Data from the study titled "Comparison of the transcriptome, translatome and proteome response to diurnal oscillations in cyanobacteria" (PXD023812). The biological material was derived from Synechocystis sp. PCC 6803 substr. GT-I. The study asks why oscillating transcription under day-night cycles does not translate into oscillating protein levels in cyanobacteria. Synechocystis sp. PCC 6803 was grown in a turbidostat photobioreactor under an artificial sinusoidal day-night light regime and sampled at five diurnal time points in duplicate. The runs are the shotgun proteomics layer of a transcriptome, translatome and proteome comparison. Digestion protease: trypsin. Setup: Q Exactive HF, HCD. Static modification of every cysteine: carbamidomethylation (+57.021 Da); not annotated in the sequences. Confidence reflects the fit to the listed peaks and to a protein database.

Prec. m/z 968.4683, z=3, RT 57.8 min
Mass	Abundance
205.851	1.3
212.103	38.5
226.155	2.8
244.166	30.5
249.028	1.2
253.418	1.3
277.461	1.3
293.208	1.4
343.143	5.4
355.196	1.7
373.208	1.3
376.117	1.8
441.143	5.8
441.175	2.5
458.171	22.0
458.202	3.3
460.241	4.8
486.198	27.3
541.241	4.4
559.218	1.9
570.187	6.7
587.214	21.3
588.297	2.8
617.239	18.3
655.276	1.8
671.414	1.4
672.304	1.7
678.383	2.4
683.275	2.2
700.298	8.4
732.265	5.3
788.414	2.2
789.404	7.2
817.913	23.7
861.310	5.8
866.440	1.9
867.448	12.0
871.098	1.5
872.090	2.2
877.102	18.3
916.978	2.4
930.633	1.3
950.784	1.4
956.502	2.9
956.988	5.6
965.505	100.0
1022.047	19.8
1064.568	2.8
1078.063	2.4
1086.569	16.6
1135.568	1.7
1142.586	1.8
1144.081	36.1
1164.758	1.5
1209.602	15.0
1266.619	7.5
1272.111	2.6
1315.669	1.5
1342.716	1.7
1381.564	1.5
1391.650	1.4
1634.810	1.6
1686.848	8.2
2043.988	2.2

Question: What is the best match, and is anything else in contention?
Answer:
1) [Gln->pyro-Glu]-QYPNMDELPVVGGAGRGDLYSIQSEPK (confidence 99%)

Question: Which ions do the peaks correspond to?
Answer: {"244.17": "y2+", "373.21": "y3+", "460.24": "y4+", "588.30": "y5+", "788.41": "y7+", "1064.57": "y9+", "789.40": "y15++", "1634.81": "y16+", "817.91": "y16++", "867.45": "y17++", "916.98": "y18++", "965.51": "y19++", "1022.05": "y20++", "1086.57": "y21++", "1144.08": "y22++", "1209.60": "y23++", "1266.62": "y24++", "877.10": "y25+++", "486.20": "b4+", "617.24": "b5+", "732.27": "b6+", "861.31": "b7+", "226.16": "y2-H2O+", "355.20": "y3-H2O+", "956.50": "y19-H2O++", "956.99": "y19-NH3++", "1078.06": "y21-NH3++", "1135.57": "y22-NH3++", "458.20": "a4+", "212.10": "internal PN", "343.14": "internal PNM", "376.12": "internal MDE", "458.17": "internal PNMD", "587.21": "internal PNMDE", "700.30": "internal PNMDEL"}